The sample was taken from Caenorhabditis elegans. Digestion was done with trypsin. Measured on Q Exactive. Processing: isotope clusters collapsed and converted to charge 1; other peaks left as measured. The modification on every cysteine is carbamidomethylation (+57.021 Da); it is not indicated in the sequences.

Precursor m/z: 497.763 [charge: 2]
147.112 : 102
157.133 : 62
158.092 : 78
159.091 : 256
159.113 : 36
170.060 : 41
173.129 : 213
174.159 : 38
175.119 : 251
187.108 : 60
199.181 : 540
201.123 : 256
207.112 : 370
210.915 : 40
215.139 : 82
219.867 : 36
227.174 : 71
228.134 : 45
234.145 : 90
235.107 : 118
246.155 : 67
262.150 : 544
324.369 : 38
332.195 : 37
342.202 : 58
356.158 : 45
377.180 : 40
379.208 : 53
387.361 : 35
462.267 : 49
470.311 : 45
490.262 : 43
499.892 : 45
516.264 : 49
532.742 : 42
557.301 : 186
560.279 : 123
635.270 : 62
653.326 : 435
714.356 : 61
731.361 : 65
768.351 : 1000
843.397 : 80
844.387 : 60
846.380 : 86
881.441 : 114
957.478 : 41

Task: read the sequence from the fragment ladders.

At charge 2+, a precursor m/z of 497.763 gives a neutral mass of 993.511 Da.

Take water plus a proton (19.018) as the start and read the y series from the C-terminus:
y1 175.119: +156.101 = R
y2 262.150: +87.031 = S
y3 377.180: +115.030 = D
y4 490.262: +113.082 = L/I
y5 653.326: +163.064 = Y
y6 768.351: +115.025 = D
y7 881.441: +113.090 = L/I
From the last y ion to the whole peptide (MH+): 113.08 = L/I

Series: b; read from: N-terminus; start: a proton (1.007):
b2 227.174: +226.167 = tentatively L/I + L/I
b3 342.202: +115.028 = D

The spectrum matches ILDYIDSR, whose calculated mass is 993.513 Da. The mass differences alone cannot distinguish L from I.

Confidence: 99%
Explained peaks:
mz,ion
158.092,y1-17
175.119,y1
199.181,a2
227.174,b2
262.150,y2
342.202,b3
377.180,y3
490.262,y4
653.326,y5
768.351,y6
881.441,y7